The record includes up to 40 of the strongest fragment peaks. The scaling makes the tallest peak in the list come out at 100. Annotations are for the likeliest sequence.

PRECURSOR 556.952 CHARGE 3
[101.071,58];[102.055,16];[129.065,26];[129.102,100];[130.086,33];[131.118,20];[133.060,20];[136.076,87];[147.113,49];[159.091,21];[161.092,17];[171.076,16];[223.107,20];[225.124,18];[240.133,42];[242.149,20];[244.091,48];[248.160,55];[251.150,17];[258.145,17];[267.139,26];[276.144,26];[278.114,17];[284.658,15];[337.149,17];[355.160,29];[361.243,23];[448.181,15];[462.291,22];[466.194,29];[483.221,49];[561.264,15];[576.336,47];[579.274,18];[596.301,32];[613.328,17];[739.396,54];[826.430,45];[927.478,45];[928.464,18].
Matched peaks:
y1+ +K: 147.113
y2+ +T: 248.160
y3+ +L: 361.243
y4+ +T: 462.291
y5+ +N: 576.336
y6+ +Y: 739.396
y7+ +S: 826.430
y8+ +T: 927.478
b2+ +EK: 258.145
y1-H2O+: 129.102
y1-NH3+: 130.086
b2-H2O+: 240.133
b3-H2O+: 355.160
b4-H2O+: 483.221
b5-H2O+: 596.301
a1+: 102.055
int QL: 242.149
int DQ: 244.091
int YN: 278.114
int TSYN: 466.194
Q immonium: 101.071
Y immonium: 136.076
Shortlist:
1. EKDQLQTSYNTLTK, 0.99
Modified residues: none
Elemental formula: C71H117N19O27
Bond coverage: 9 of 13
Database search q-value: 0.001

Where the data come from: Species of origin: Salmo salar. Recorded for this sample: material: blood serum. The enzyme used for digestion was trypsin. Instrument: Q Exactive (fragmentation by HCD).